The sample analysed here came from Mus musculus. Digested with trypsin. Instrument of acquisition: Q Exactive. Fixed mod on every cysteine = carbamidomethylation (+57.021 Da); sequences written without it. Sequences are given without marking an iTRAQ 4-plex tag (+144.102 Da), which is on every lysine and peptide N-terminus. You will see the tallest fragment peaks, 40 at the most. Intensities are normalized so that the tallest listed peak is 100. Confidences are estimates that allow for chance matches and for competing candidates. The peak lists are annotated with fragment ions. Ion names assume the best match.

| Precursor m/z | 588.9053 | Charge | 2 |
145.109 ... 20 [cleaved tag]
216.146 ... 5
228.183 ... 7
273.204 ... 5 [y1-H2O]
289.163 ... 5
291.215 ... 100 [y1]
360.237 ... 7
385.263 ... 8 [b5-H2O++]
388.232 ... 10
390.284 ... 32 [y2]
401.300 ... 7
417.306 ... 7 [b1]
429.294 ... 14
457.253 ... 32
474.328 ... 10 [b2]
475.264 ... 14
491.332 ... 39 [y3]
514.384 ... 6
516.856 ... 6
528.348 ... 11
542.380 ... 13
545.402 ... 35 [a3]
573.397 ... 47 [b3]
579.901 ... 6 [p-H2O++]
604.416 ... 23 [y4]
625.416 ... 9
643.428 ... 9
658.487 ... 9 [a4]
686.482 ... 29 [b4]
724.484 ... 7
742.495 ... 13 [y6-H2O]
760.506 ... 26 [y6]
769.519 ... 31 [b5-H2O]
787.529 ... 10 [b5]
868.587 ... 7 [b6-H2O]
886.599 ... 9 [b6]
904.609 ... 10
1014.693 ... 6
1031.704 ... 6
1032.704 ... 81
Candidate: KGVITVK, confident
Theoretical neutral mass: 1175.7967 Da
Precursor error: -0.6 ppm
Share of listed intensity explained: 64%
Bonds covered: 6 of 6
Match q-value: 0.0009
Organism: Mus musculus